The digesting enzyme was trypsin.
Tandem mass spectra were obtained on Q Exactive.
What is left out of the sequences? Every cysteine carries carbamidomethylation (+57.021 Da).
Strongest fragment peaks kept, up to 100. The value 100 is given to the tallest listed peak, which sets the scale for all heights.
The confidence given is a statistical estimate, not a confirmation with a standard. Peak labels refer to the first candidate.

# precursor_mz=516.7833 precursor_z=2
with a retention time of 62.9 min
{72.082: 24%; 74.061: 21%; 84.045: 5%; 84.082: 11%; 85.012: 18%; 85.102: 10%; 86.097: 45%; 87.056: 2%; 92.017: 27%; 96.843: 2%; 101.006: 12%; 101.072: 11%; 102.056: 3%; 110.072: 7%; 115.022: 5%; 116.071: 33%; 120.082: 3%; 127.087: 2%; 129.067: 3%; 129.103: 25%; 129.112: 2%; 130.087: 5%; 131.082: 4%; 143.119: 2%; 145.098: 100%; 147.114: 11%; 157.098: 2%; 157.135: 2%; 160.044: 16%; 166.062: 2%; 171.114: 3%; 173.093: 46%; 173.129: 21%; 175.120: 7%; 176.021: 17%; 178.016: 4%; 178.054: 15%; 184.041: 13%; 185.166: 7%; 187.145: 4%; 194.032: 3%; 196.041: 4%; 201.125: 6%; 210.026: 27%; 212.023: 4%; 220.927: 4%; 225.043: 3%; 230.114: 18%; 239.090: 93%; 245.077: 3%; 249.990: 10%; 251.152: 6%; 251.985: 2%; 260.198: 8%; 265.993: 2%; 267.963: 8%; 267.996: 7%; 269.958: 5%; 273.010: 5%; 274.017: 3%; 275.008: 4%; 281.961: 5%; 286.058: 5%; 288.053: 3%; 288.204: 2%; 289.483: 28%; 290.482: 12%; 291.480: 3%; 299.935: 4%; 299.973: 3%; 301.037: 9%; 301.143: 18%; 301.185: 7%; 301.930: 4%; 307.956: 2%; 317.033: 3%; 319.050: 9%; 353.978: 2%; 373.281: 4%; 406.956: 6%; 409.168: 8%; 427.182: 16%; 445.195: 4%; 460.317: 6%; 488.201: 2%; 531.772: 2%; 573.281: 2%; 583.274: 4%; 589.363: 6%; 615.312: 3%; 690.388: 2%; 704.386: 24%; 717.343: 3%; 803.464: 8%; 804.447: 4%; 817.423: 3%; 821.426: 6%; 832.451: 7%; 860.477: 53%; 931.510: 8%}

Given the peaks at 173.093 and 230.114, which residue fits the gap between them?
A gap of 57.021 fits glycine (G), residue mass 57.021.

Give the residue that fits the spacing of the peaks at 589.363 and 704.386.
The observed gap, 115.023, agrees with the residue mass of aspartate (D), 115.027.

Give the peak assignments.
y1 147.114, y2 260.198, y3 373.281, y4 460.317, y5 589.363, y6 704.386, y7 803.464, y8 860.477, y9 931.510, b2 173.093, b3 230.114, y1-H2O 129.103, y1-NH3 130.087, a1 74.061, a2 145.098, internal DESI 445.195, imm V 72.082, imm E-H2O 84.045, imm K-NH3 84.082, imm L/I 86.097, imm E 102.056

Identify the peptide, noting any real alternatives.
1. TAGVDESILK - 99%

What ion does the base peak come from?
m/z 145.098 corresponds to a2, i.e. the first 2 residues (TA), charge 1+, minus CO.

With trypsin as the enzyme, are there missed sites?
Zero missed sites.